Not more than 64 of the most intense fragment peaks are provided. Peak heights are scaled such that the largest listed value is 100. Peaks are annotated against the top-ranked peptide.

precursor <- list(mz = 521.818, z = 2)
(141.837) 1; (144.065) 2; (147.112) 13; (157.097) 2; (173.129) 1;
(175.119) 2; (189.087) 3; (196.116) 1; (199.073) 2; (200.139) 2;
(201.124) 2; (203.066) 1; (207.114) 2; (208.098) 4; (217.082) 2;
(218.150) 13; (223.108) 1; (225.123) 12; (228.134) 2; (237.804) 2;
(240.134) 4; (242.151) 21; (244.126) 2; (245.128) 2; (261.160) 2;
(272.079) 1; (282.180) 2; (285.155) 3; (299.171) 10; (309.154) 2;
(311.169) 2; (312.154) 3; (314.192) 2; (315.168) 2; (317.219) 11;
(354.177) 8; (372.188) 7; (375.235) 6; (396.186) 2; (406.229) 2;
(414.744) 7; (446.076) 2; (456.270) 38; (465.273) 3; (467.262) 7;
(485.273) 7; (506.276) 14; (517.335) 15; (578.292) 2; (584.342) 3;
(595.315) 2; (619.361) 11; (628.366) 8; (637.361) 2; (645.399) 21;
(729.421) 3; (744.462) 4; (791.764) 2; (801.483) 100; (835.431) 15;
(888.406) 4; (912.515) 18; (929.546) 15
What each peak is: 147.112 (y(1)), 218.150 (y(2)), 317.219 (y(3)), 517.335 (y(5)), 645.399 (y(6)), 744.462 (y(7)), 801.483 (y(8)), 929.546 (y(9)), 465.273 (y(9)(2+)), 242.151 (b(2)), 299.171 (b(3)), 200.139 (y(2)-H2O), 201.124 (y(2)-NH3), 628.366 (y(6)-NH3), 314.192 (y(6)-H2O(2+)), 912.515 (y(9)-NH3), 456.270 (y(9)-H2O(2+)), 225.123 (b(2)-NH3), 595.315 (b(6)-H2O), 157.097 (int(GV)), 228.134 (int(VQ)), 285.155 (int(QGV)), 315.168 (int(VQS)), 372.188 (int(GVQS))
Proposed peptide: IQGVQSIVAK [very strong]
Molecular formula: C46H83N13O14
Explained intensity: 69%
Cleavages seen: 8 of 9
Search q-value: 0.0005
Precursor neutral mass: 1041.621 Da

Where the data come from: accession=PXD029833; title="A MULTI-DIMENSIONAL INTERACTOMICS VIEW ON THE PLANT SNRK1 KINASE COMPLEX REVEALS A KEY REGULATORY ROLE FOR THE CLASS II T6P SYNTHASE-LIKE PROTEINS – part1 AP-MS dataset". Sample origin: Arabidopsis thaliana. The study maps the protein interaction landscape of the plant SnRK1 kinase complex in Arabidopsis. This part holds affinity purification–mass spectrometry runs of GSrhino-tagged SnRK1 subunits and interactors, expressed in cell cultures or seedlings, with some experiments using DSP cross-linking or digitonin. Proteolytic enzyme: trypsin.